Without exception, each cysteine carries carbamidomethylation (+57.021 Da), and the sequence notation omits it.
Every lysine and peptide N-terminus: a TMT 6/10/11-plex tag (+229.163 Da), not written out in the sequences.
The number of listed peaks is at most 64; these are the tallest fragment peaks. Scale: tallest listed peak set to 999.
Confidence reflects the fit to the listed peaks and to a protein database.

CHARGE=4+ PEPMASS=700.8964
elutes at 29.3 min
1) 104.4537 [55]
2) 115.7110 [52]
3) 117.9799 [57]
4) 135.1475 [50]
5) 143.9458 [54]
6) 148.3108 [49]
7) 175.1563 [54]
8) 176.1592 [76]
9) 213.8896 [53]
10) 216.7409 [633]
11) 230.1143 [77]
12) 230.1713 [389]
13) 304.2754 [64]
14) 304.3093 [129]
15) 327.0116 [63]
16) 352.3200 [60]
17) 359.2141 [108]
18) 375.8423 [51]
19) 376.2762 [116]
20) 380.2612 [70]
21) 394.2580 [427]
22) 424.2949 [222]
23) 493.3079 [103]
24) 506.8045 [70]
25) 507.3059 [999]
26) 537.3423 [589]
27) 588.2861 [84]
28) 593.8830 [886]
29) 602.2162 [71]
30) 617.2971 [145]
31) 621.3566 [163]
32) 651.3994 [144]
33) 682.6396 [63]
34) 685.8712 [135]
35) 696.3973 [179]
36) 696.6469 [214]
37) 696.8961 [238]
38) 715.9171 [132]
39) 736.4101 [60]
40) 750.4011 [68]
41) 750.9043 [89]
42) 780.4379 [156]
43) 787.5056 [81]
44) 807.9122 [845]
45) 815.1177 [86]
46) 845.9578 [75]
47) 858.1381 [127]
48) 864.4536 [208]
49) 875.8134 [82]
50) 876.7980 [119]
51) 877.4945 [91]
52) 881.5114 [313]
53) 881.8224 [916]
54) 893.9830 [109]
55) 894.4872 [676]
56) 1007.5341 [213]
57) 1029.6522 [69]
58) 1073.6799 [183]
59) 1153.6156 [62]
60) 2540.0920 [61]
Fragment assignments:
mz,ion
230.1713,whole tag
359.2141,b1
376.2762,y1
394.2580,b3 2+
424.2949,y3 2+
507.3059,b5 2+
537.3423,y5 2+
593.8830,y6 2+
602.2162,internal PMEED
621.3566,b7 2+
651.3994,y7 2+
685.8712,b8 2+
696.3973,p-H2O 4+
696.6469,p-NH3 4+
696.8961,p-NH3 4+ isotope
715.9171,y8 2+
750.4011,b9 2+
750.9043,b9 2+ isotope
780.4379,y9 2+
787.5056,b3
807.9122,b10 2+
845.9578,y10 2+
864.4536,b11 2+
894.4872,y11 2+
1007.5341,y13 2+
1073.6799,y5
First choice: EAKPEPMEEDLPENKK, high
Modified residues: only the fixed ones | Molecular formula: C112[13C]16H210N24[15N]4O38S | Calculated mass: 2799.5500 Da | Precursor error: +2.3 ppm | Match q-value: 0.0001 | Protein match: Stress-induced-phosphoprotein 1 (Stip1, O35814) | Protein's organism: Rattus norvegicus

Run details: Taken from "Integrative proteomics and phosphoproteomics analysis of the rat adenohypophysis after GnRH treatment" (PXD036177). Species sampled: Rattus norvegicus. Sample conditions: material: adenohypophysis; multiplexed conditions: negative control and GnRH (gonadorelin) treated. Digestion of the proteins employed trypsin. Note that the data were acquired on Q Exactive HF with HCD fragmentation.